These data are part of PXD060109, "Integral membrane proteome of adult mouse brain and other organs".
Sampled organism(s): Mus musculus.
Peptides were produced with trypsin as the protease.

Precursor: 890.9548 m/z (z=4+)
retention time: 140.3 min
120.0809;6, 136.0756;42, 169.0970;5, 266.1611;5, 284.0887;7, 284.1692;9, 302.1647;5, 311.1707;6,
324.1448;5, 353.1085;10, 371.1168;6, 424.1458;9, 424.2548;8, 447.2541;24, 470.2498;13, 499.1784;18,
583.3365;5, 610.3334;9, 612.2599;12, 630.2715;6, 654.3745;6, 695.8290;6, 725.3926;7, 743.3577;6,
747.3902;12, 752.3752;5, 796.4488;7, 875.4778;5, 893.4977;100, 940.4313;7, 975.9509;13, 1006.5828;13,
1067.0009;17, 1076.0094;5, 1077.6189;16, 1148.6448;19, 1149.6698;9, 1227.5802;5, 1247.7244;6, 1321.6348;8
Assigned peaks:
ion	m/z
y2	284.1692
y3	470.2498
y4	583.3365
y5	654.3745
y7	796.4488
y8	893.4977
y8^2	447.2541
y9	1006.5828
y10	1077.6189
y11	1148.6448
y12	1247.7244
b7	630.2715
b8	743.3577
b17^2	940.4313
b18^2	975.9509
b20^2	1076.0094
y2-H2O	266.1611
b3-H2O	284.0887
b4-H2O	371.1168
b6-H2O	499.1784
b7-H2O	612.2599
b20-H2O^2	1067.0009
int PA	169.0970
int PAAA	311.1707
int WH	324.1448
int PAAAL	424.2548
int PAAALW	610.3334
immonium F	120.0809
immonium Y	136.0756
Possible identities:
#1 EGDSAGLLYWNSRPDAFAISYVAALPAAALWHK	99%
Elemental formula: C166H242N42O46 | Precursor error: +0.4 ppm | Matched intensity: 83% | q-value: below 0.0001 | From protein: Antigen peptide transporter 1 (Tap1, P21958) | Taxon: Mus musculus | Observed mass: 3559.790 Da